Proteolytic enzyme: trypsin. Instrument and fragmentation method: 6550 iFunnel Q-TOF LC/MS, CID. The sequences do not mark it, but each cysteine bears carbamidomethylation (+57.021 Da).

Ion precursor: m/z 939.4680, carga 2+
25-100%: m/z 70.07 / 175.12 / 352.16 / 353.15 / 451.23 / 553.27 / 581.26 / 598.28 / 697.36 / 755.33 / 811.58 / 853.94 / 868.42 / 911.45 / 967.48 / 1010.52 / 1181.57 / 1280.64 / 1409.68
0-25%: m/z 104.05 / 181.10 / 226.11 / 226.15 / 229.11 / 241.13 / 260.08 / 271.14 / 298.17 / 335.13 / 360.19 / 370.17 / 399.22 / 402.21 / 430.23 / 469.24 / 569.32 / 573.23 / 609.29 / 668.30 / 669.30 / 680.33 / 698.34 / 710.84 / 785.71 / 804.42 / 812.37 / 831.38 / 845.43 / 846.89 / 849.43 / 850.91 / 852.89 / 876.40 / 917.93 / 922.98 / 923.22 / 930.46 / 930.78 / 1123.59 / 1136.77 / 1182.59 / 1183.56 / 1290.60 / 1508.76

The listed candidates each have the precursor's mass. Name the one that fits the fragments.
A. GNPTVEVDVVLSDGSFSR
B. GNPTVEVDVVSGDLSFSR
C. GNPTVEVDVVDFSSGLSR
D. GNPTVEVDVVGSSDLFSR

A
Ion types: b and y; matched: 19 for A, 15 for B, 15 for C and 15 for D.

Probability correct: 0.99
Fragment assignments: 175.12 is y1, 553.27 is y5, 668.30 is y6, 755.33 is y7, 868.42 is y8, 967.48 is y9, 1181.57 is y11, 1280.64 is y12, 1409.68 is y13, 1508.76 is y14, 853.94 is y16^2+, 370.17 is b4, 469.24 is b5, 598.28 is b6, 697.36 is b7, 812.37 is b8, 911.45 is b9, 1010.52 is b10, 1123.59 is b11, 845.43 is y16-17^2+, 352.16 is b4-18, 353.15 is b4-17, 451.23 is b5-18, 581.26 is b6-17, 680.33 is b7-17, 241.13 is a3, 930.46 is parent-18^2+, 260.08 is internal SDG, 298.17 is internal PTV, 70.07 is imm(P)